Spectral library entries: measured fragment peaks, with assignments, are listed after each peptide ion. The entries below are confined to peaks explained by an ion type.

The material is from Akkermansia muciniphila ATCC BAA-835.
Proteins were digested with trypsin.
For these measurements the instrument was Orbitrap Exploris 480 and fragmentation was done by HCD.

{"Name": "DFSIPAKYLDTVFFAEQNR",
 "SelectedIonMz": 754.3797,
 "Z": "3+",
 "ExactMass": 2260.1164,
 "peakList": [[101.071, 14, "imm(Q)"], [102.055, 19, "imm(E)"], [120.081, 98, "imm(F)"], [136.076, 31, "imm(Y)"], [175.119, 20, "y1"], [235.108, 33, "a2"], [263.104, 21, "b2"], [297.193, 15, "PAK internal"], [332.125, 42, "b3-18"], [350.135, 29, "b3"], [399.207, 18, "y3-18"], [417.222, 20, "y3"], [445.208, 24, "b4-18"], [546.263, 32, "y4"], [617.301, 73, "y5"], [688.365, 16, "PAKYLD internal"], [764.370, 79, "y6"], [899.965, 20, "y15(2+)"], [911.439, 100, "y7"], [1035.557, 18, "b9"], [1233.620, 17, "b11-18"]]}
Confidence in the match: very strong, 99%

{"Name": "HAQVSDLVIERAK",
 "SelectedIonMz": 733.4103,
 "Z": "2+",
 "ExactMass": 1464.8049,
 "peakList": [[101.072, 4, "imm(Q)"], [110.071, 65, "imm(H)"], [129.102, 17, "y1-18"], [147.113, 5, "y1"], [181.109, 28, "a2"], [200.105, 6, "AQ internal"], [209.103, 100, "b2"], [319.152, 31, "b3-18"], [337.161, 26, "b3"], [374.250, 8, "y3"], [436.230, 27, "b4"], [503.297, 6, "y4"], [523.268, 4, "b5"], [616.376, 15, "y5"], [624.837, 11, "b11(2+)"], [629.369, 5, "y11(2+)"], [638.289, 15, "b6"], [660.360, 10, "b12(2+)"], [664.880, 22, "y12(2+)"], [724.409, 49, "parent-18(2+)"], [751.376, 7, "b7"], [828.531, 30, "y7"], [850.442, 8, "b8"], [943.561, 13, "y8"], [1030.589, 60, "y9"], [1111.635, 4, "y10-18"], [1129.653, 49, "y10"], [1239.720, 9, "y11-18"], [1240.706, 18, "y11-17"], [1257.716, 84, "y11"], [1328.752, 41, "y12"]]}
Confidence in the match: very strong, 99%

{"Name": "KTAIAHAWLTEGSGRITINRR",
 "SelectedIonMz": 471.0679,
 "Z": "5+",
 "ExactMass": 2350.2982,
 "peakList": [[110.071, 100, "imm(H)"], [159.091, 28, "imm(W)"], [175.119, 44, "y1"], [303.175, 26, "b6-17(2+)"], [311.687, 30, "b6(2+)"], [377.223, 29, "y10(3+)"], [453.920, 52, "y12(3+)"], [467.663, 63, "parent-17(5+)"], [467.863, 76, "parent-17(5+) 13C"], [491.615, 53, "y13(3+)"], [553.641, 50, "y14(3+)"], [565.328, 42, "y10(2+)"], [577.320, 60, "y15(3+)"], [623.008, 33, "y16(3+)"], [629.850, 34, "y11(2+)"], [646.687, 34, "y17(3+)"], [671.866, 21, "y12-17(2+)"], [680.377, 82, "y12(2+)"], [684.383, 22, "y18(3+)"], [736.919, 47, "y13(2+)"], [829.959, 18, "y14(2+)"], [865.478, 20, "y15(2+)"]]}
Confidence in the match: very strong, 99%

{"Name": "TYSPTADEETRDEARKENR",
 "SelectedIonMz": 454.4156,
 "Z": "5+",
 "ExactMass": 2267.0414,
 "peakList": [[136.076, 27, "imm(Y)"], [175.119, 11, "y1"], [237.123, 31, "a2"], [265.118, 14, "b2"], [334.140, 11, "b3-18"], [352.151, 17, "b3"], [387.223, 34, "y6(2+)"], [425.557, 16, "y10(3+)"], [451.744, 13, "y7(2+)"], [468.571, 17, "y11(3+)"], [511.586, 45, "y12(3+)"], [532.237, 10, "b5-18"], [549.927, 93, "y13(3+)"], [573.607, 100, "y14(3+)"], [607.289, 33, "y15(3+)"]]}
Confidence in the match: very strong, 99%

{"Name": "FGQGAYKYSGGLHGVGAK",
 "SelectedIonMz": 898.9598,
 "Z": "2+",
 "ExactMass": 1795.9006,
 "peakList": [[101.071, 17, "imm(Q)"], [110.071, 9, "imm(H)"], [120.080, 16, "imm(F)"], [129.102, 24, "y1-18"], [275.171, 34, "y3"], [292.164, 9, "YK internal"], [333.155, 17, "b3"], [374.240, 14, "y4"], [390.177, 10, "b4"], [431.262, 62, "y5"], [433.218, 12, "a5"], [444.184, 17, "b5-17"], [461.215, 19, "b5"], [568.320, 34, "y6"], [587.322, 9, "y12(2+)"], [596.281, 12, "a6"], [607.249, 12, "b6-17"], [624.277, 15, "b6"], [668.850, 12, "y13(2+)"], [683.825, 13, "b13(2+)"], [712.341, 37, "b14(2+)"], [732.882, 31, "y15(2+)"], [752.374, 15, "b7"], [761.875, 26, "b15(2+)"], [788.402, 22, "y16-17(2+)"], [790.385, 32, "b16(2+)"], [795.454, 26, "y9"], [796.911, 16, "y16(2+)"], [825.424, 21, "y17(2+)"], [825.909, 49, "b17(2+)"], [882.480, 60, "y10"], [889.955, 55, "parent-18(2+)"], [915.439, 28, "b8"], [1002.465, 10, "b9"], [1027.534, 11, "y11-18"], [1045.544, 100, "y11"], [1173.639, 64, "y12"], [1336.702, 55, "y13"], [1366.657, 29, "b13"], [1423.688, 8, "b14"], [1464.759, 18, "y15"], [1522.736, 14, "b15"]]}
Confidence in the match: very strong, 99%